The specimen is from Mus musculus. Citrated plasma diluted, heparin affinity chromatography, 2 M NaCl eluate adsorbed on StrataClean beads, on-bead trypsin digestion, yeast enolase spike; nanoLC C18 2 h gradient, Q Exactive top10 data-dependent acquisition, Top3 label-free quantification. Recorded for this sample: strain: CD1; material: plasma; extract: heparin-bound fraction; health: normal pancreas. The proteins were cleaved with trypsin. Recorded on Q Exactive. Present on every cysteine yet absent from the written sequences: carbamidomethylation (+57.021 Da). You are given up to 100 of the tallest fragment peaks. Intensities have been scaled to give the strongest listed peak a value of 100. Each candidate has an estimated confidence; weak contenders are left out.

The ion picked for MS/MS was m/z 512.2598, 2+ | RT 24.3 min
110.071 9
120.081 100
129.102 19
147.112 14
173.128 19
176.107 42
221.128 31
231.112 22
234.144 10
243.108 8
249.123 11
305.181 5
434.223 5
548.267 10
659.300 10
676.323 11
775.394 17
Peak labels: y1 +K at 147.112; y2 +S at 234.144; y3 +A at 305.181; y4 +E at 434.223; y5 +N at 548.267; y6 +Q at 676.323; y7 +V at 775.394; b2 +FT at 249.123; y1-H2O at 129.102; y6-NH3 at 659.300; b2-H2O at 231.112; a2 at 221.128; internal QN at 243.108; imm(F) at 120.081
Proposed sequence: FTVQNEASK 0.99
Calculated mass: 1022.5033 Da
Error: +1.7 ppm
Intensity explained: 79%
Cleavages seen: 7 of 8
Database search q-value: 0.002
Organism: Mus musculus
Measured neutral mass: 1022.505 Da
Termini: one end was not made by the enzyme
Order not shown by the fragments: F1-T2